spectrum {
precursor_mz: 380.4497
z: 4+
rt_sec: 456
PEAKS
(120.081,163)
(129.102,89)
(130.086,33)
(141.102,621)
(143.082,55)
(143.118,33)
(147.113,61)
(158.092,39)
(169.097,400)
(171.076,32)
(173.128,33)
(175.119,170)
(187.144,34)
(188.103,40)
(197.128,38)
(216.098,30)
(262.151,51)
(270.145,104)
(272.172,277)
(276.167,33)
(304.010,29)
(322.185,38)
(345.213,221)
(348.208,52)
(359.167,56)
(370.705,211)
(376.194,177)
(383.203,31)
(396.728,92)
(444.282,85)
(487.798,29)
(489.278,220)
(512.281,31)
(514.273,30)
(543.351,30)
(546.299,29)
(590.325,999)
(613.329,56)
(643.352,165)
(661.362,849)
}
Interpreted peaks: 175.119 is y1, 272.172 is y2, 322.185 is b3, 158.092 is y1-NH3, 383.203 is y3-NH3, 376.194 is prec-NH3^4
Proposed peptides:
  ALHSDRPPSASQPR (confidence 60%)

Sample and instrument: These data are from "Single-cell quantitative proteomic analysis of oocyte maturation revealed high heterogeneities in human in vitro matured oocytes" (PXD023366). Species: Homo sapiens. Experimental condition: material: oocyte (single cell); time: metaphase II; treatment: in vivo maturation. Digestion: trypsin. Mass spectrometer Q Exactive HF, fragmentation HCD.